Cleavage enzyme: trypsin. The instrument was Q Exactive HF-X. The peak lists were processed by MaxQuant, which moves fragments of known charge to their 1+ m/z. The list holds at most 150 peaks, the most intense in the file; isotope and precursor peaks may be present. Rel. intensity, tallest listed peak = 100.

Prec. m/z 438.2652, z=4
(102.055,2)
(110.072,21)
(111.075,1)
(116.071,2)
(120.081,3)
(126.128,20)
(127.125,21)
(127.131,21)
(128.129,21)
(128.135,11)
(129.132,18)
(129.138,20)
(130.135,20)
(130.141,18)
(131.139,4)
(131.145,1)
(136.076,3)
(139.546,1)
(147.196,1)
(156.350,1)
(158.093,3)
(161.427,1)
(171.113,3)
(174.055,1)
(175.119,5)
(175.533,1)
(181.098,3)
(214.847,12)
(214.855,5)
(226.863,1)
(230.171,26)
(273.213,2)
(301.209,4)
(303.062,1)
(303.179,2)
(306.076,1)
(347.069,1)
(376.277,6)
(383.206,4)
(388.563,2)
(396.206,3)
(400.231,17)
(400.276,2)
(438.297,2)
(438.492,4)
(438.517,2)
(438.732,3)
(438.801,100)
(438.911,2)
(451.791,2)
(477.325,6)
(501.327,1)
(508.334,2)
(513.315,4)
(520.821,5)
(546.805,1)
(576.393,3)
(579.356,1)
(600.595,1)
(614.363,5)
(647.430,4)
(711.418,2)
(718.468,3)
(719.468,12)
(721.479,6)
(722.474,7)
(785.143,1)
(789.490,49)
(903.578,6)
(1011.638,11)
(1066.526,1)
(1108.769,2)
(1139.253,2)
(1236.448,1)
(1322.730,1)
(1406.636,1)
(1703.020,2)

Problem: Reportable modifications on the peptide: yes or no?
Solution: Modified: yes (a TMT 6/10/11-plex tag on the N-terminus and a TMT 6/10/11-plex tag on K1).

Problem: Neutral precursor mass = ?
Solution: 1749.032 Da, where the mass equals 4 times (m/z − 1.00728).

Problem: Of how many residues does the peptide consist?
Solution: 12 residues in total.

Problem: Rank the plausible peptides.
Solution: (tmt)-K(tmt)SDLHPTLPAGR
Assignment confidence: 99%
Close rivals: -

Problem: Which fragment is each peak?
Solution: 175.119 y(1); 303.179 y(3); 400.231 y(4); 513.315 y(5); 614.363 y(6); 711.418 y(7); 789.490 b(3); 451.791 b(4)²⁺; 158.093 y(1)-NH3; 383.206 y(4)-NH3; 110.072 H immonium; 230.171 whole tag; 126.128 tag reporter; 127.125 tag reporter; 127.131 tag reporter; 128.129 tag reporter; 128.135 tag reporter; 129.132 tag reporter; 129.138 tag reporter; 130.135 tag reporter; 130.141 tag reporter; 131.139 tag reporter; 131.145 tag reporter; 111.075 H immonium 13C

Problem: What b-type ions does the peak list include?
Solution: b3 and b4.

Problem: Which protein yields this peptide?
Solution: Cell cycle control protein 50A (TMEM30A, Q9NV96), residues 279 to 290.

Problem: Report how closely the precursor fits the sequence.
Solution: The calculated m/z is 438.2649, so the error is +0.8 ppm.